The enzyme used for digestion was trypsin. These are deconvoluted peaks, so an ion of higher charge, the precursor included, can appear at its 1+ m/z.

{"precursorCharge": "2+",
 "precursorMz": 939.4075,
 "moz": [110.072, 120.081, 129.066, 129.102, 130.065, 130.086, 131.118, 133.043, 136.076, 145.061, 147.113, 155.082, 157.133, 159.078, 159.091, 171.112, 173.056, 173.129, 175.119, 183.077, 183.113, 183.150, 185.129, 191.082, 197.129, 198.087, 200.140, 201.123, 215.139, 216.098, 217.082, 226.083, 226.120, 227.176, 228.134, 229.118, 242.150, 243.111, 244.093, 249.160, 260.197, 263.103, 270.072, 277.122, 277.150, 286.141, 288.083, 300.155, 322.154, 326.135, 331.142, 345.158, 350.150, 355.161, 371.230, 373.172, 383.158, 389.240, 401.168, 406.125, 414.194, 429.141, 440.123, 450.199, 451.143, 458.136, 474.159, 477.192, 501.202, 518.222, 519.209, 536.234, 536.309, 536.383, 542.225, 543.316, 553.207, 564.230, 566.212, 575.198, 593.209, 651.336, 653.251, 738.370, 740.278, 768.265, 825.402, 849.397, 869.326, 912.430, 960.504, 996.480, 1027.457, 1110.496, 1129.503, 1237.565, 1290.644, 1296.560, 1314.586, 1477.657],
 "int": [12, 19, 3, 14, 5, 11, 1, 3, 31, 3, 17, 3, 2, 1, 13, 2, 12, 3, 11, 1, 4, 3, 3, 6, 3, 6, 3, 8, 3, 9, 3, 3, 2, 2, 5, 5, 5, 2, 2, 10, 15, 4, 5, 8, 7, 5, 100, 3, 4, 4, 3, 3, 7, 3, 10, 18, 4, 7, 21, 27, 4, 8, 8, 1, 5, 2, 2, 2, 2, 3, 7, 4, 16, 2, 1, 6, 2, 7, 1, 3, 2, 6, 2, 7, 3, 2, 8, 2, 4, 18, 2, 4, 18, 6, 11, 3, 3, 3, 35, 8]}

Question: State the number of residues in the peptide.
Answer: It has 16 residues.

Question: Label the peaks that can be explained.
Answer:
b3: 288.083
y11: 1314.586
imm. Y: 136.076
b4: 401.168
imm. F: 120.081
a4: 373.172
y9: 1027.457
y8: 912.430
y1: 147.113
y4: 536.309
y2: 260.197
y1-H2O: 129.102
imm. W: 159.091
b2: 173.056
y1-NH3: 130.086
y3-H2O: 371.230
internal DL-CO: 201.123
y12: 1477.657
y7: 825.402
internal YW: 350.150
y6: 738.370
b5: 564.230
y3: 389.240
y5: 651.336
y10-H2O: 1110.496
internal DL: 229.118
b3-H2O: 270.072
internal GDL: 286.141
internal YW-CO: 322.154
internal DF: 263.103
a5: 536.234
b4-H2O: 383.158
internal TD: 217.082
a2: 145.061

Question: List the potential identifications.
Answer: N[Deamidated]GDLYWTDSSSDFELK
P(correct): 98%

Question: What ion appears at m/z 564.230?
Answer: That's b5 at m/z 564.230, in other words the first 5 residues (NGDLY), charge 1+.

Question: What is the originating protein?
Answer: SFRICE_000186 (SFRICE_000186, A0A2H1W1R2, Spodoptera frugiperda), residues 215 to 230 (shared; other genes: 1).